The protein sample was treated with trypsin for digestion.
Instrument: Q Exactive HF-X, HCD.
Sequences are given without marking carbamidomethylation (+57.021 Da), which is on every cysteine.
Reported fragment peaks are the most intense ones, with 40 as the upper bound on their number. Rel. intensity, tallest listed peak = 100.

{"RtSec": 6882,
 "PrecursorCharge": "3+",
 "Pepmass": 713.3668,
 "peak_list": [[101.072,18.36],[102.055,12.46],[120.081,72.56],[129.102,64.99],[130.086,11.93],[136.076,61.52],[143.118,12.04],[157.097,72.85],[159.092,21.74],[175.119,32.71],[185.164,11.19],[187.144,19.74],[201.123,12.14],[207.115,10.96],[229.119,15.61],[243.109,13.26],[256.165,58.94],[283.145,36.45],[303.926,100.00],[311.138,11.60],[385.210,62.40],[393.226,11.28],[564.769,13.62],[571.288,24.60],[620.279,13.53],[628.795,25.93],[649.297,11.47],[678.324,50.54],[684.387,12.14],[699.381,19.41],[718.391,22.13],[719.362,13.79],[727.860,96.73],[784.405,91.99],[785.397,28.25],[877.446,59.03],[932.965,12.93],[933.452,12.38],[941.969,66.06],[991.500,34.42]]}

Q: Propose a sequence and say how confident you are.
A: (+43.01)-LVEWIVVQCGPDVGRPDR
Match confidence: 0.85

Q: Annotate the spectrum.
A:
ion	m/z
imm Q	101.072
imm E	102.055
a1	129.102
b1	157.097
imm W	159.092
y1	175.119
internal-VE-CO	201.123
internal-VE	229.119
b2	256.165
b3	385.210
y10++	564.769
b4	571.288
y11-NH3++	620.279
y11++	628.795
y12++	678.324
y6	699.381
y13++	727.860
y14++	784.405
y15++	877.446
y16-H2O++	932.965
y16-NH3++	933.452
y16++	941.969
y17++	991.500

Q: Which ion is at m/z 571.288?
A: Identity of m/z 571.288: b4 - the first 4 residues (LVEW), charge 1+.

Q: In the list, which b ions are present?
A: b1, b2, b3 and b4.

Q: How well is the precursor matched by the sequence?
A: Theory gives m/z 713.3652; the error is then +2.2 ppm.